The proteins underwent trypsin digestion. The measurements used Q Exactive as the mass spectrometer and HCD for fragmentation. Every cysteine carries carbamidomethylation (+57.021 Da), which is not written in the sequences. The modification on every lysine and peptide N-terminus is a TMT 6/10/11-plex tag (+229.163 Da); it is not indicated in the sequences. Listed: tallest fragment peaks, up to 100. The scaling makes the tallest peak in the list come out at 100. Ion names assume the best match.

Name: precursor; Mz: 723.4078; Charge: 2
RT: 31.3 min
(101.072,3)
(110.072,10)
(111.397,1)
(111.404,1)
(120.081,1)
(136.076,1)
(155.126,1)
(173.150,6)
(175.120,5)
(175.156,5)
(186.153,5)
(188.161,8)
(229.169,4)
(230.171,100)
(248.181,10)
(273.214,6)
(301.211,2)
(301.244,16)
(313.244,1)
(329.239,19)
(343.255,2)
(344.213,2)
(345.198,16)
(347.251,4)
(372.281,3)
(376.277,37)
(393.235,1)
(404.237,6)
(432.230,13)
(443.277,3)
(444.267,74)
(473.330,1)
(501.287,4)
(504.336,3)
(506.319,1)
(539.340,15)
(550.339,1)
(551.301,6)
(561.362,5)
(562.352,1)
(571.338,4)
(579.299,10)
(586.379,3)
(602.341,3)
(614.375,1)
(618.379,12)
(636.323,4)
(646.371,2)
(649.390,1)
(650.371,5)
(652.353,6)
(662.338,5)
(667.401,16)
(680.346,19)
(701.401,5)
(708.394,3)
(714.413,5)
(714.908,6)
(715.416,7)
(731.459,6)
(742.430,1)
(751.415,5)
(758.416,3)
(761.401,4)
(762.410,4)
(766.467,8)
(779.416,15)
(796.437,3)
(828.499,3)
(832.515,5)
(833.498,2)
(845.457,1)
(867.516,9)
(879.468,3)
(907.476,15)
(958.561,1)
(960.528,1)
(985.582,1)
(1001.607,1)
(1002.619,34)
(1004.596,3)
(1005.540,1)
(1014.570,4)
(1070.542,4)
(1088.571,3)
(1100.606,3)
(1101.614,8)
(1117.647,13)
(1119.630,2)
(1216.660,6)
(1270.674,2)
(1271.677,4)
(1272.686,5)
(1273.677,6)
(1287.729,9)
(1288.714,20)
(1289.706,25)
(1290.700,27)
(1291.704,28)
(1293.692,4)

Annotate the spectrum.
101.072: imm(Q) | 120.081: imm(F) | 136.076: imm(Y) | 230.171: whole tag | 345.198: b1 | 376.277: y1 | 404.237: a2 | 432.230: b2 | 539.340: y2 | 579.299: b3 | 649.390: y3-H2O | 650.371: y3-NH3 | 652.353: a4 | 662.338: b4-H2O | 667.401: y3 | 680.346: b4 | 751.415: a5 | 761.401: b5-H2O | 766.467: y4 | 779.416: b5 | 867.516: y5 | 907.476: b6 | 1070.542: b7 | 1101.614: y7

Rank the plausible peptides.
DSFTVQYK 0.99